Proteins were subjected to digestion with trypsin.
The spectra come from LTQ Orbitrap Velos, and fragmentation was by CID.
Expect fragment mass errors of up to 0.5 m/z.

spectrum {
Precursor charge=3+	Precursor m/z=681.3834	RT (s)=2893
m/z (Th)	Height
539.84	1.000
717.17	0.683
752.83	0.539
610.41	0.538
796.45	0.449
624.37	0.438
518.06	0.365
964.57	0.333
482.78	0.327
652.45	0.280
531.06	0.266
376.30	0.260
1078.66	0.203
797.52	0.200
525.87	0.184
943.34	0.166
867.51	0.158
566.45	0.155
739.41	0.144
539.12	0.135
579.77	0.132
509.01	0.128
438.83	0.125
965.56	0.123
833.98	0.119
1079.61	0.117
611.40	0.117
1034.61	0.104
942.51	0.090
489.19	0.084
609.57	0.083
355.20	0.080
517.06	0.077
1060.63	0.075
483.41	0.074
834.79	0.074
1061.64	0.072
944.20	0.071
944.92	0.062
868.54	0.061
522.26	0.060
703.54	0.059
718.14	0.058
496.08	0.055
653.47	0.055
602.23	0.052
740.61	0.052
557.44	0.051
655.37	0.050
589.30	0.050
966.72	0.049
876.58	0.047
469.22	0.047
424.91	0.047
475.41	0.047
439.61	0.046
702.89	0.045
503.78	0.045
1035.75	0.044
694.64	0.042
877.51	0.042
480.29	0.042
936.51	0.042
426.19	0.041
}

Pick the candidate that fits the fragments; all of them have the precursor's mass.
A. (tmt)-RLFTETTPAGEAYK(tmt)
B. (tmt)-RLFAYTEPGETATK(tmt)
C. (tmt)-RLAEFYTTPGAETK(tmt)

Final answer: A, (tmt)-RLFTETTPAGEAYK(tmt). Matched b and y ions stand at 17 for A, 5 for B and 3 for C.

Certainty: very high, 99%
Fragment assignments:
b7²⁺	539.84
b11²⁺	717.17
b12²⁺	752.83
y3	610.41
y5	796.45
y7	964.57
y7²⁺	482.78
b10²⁺	652.45
b7-H2O²⁺	531.06
y1	376.30
b7	1078.66
y5 isotope	797.52
y6	867.51
y4	739.41
b5²⁺	438.83
y7 isotope	965.56
b13²⁺	833.98
b7 isotope	1079.61
y3 isotope	611.40
b7-H2O	1060.63
y6 isotope	868.54
b5	876.58